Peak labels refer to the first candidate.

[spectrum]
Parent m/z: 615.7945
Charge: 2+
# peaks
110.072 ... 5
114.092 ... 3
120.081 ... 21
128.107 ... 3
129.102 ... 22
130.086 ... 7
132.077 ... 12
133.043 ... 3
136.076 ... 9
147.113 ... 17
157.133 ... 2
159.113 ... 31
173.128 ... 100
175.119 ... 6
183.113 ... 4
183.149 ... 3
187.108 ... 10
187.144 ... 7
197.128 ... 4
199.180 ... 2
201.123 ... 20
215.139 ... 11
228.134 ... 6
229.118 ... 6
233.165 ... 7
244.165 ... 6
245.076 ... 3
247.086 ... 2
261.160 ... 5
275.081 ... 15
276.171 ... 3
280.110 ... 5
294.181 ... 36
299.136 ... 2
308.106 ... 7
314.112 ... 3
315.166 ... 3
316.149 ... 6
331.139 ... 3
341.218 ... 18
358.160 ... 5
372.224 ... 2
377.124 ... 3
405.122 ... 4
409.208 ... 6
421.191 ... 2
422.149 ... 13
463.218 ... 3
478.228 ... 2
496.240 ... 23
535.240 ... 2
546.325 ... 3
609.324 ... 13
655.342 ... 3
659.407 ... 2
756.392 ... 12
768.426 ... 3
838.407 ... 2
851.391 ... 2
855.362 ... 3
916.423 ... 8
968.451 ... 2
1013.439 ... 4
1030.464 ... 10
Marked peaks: {"a2": 173.128, "y2": 294.181, "y4": 496.240, "y1-H2O": 129.102, "Imm-F": 120.081, "b2": 201.123, "y1": 147.113, "int NC(+57.02)": 275.081, "int NC(+57.02)F": 422.149, "y5": 609.324, "y6": 756.392, "y8": 1030.464, "y7": 916.423, "y1-NH3": 130.086, "int FI-CO": 233.165, "int C(+57.02)F": 308.106, "y3": 409.208, "int LN": 228.134, "int ISD": 316.149, "int C(+57.02)F-CO": 280.110, "int FI": 261.160, "y8-NH3": 1013.439, "b2-H2O": 183.113, "Imm-C(cam)": 133.043, "y2-H2O": 276.171, "b3": 315.166, "int FISD": 463.218, "int C(+57.02)FI": 421.191, "y4-H2O": 478.228, "int NC(+57.02)-CO": 247.086}
Best hit: SLNC(+57.02)FISDFK
Confidence: 99%
Alternatives: nothing close
Monoisotopic mass: 1229.5751 Da
Mass error: -0.5 ppm
Explained intensity: 67%
Bond coverage: 8 of 9
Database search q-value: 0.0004
Observed mass: 1229.574 Da
Order not fixed by the main ion series: S1-L2

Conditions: Species listed for the study: Spodoptera frugiperda and Trichoplusia ni. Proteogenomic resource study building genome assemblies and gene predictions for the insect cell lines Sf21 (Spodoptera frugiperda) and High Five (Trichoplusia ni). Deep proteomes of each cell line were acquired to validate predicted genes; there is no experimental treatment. Proteolysis: trypsin. Fragment peaks have been charge-reduced to 1+ wherever their charge could be determined.